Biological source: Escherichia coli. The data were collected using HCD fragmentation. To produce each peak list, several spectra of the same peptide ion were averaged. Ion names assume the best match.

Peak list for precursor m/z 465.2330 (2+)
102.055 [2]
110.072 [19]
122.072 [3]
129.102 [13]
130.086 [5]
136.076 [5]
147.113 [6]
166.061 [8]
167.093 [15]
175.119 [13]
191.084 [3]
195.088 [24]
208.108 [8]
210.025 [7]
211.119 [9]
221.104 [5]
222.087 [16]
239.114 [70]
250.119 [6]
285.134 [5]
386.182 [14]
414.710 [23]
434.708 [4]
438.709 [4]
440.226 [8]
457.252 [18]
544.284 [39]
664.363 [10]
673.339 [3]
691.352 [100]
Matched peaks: 175.119: y1 +R, 457.252: y4 +PGQ, 544.284: y5 +S, 691.352: y6 +F, 414.710: y7++ +H, 239.114: b2 +TH, 386.182: b3 +F, 440.226: y4-NH3, 673.339: y6-H2O, 221.104: b2-H2O, 211.119: a2, 285.134: internal HF, 110.072: immonium H
Peptide candidates:
  THFSPGQR (prob. 99%)
Modifications: none; Calculated monoisotopic mass: 928.4515 Da; Intensity explained: 70%; Bond coverage: 5 of 7